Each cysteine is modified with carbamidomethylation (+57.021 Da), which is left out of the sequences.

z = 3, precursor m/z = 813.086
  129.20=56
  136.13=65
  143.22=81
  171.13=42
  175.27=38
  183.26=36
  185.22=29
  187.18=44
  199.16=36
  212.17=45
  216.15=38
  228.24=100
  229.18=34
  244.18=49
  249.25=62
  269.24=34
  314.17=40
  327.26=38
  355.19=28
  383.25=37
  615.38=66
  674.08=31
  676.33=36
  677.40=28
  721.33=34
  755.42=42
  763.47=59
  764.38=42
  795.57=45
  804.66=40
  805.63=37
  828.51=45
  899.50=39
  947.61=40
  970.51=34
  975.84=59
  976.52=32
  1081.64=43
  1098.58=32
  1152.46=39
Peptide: LYPNGPADINHFQAAGGVPVLMR 90%
PTMs: none
Elemental formula: C110H169N31O30S
Calculated mass: 2436.2372 Da
Intensity explained: 27%
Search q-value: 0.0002
Residues the ladder does not order: L1-Y2, P3-N4, G5-F12, G16-V18, P19-M22
Fragment ions:
175.27  y1
615.38  y5
828.51  y8
899.50  y9
970.51  y10
1098.58  y11
975.84  y19^2
721.33  y21^3
249.25  a2
136.13  imm Y

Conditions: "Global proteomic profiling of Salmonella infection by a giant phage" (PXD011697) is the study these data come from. Species sampled: Salmonella phage SPN3US. Conditions of this sample: material: cells; medium: M9CA medium with glucose. The enzyme used for digestion was trypsin. MS instrument: Orbitrap Fusion Lumos. Fragments were measured at unit resolution, so match them within 0.5 m/z.